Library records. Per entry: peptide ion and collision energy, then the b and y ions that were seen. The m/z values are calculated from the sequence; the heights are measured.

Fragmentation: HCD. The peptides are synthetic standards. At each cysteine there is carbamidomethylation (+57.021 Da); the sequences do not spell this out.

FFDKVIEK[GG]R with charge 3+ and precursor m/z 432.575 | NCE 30
175.119  16 (y1)
295.144  9 (b2)
410.171  5 (b3)
417.257  35 (y2)
443.777  30 (y6(2+))
501.291  46 (y7(2+))
538.266  6 (b4)
546.299  85 (y3)
574.825  73 (y8(2+))
637.334  14 (b5)
659.383  100 (y4)
750.419  2 (b6)
758.452  73 (y5)
886.547  6 (y6)
1001.574  3 (y7)

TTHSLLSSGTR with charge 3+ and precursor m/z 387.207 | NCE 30
175.119  19 (y1)
203.103  3 (b2)
210.614  4 (y4(2+))
254.130  4 (y5(2+))
276.167  8 (y2)
333.188  51 (y3)
340.162  12 (b3)
420.220  72 (y4)
427.194  26 (b4)
507.252  100 (y5)
540.278  20 (b5)
620.336  6 (y6)
653.362  6 (b6)

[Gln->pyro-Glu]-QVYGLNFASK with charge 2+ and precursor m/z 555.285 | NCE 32
147.113  47 (y1)
211.108  6 (b2)
234.145  28 (y2)
305.182  23 (y3)
340.192  7 (y6(2+))
374.171  37 (b3)
431.193  34 (b4)
450.235  16 (y8(2+))
566.293  68 (y5)
679.377  33 (y6)
736.399  100 (y7)
805.388  5 (b7)
899.462  15 (y8)